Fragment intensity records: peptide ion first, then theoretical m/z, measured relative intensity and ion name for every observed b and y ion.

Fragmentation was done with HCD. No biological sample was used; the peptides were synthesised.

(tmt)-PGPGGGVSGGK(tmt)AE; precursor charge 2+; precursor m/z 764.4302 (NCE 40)
148.060	12	y1
384.244	100	b2
538.319	30	b4
576.355	23	y3
595.340	32	b5
633.377	26	y4
652.362	35	b6
655.385	83	b11 2+
690.398	39	y5
690.904	38	b12 2+
751.430	41	b7
777.430	69	y6
838.462	25	b8
876.499	16	y7
933.520	21	y8
952.505	22	b10
990.542	22	y9
1047.563	27	y10
1144.616	57	y11
1201.637	36	y12

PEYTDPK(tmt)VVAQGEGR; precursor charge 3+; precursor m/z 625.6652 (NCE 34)
175.119	15	y1
227.103	35	b2
232.140	10	y2
390.166	5	b3
606.241	5	b5
617.300	15	y6
635.377	100	y10 2+
692.891	5	y11 2+
716.369	5	y7
743.415	10	y12 2+
824.946	15	y13 2+
889.468	5	y14 2+

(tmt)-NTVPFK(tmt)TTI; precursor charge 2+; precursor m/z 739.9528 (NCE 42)
344.213	49	b1
445.261	100	b2
544.329	61	b3
573.358	12	b6 2+
623.882	6	b7 2+
641.382	2	b4
674.405	3	b8 2+
691.455	15	y4
788.450	8	b5
838.524	7	y5
935.576	58	y6
1034.645	4	y7
1135.692	3	y8

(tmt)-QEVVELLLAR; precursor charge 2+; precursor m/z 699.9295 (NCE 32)
246.156	11	y2
358.229	57	b1
359.240	13	y3
472.324	8	y4
487.271	58	b2
521.319	8	y9 2+
585.408	55	y5
586.340	39	b3
685.408	34	b4
714.451	19	y6
813.519	36	y7
814.451	100	b5
912.588	54	y8
927.535	89	b6
1040.619	73	b7
1041.630	99	y9
1153.703	32	b8
1224.740	27	b9

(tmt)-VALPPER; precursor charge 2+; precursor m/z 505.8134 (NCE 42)
175.119	79	y1
304.162	2	y2
329.239	31	b1
400.276	82	b2
401.214	6	y3
498.267	35	y4
513.360	100	b3
610.413	2	b4
611.351	6	y5
682.388	21	y6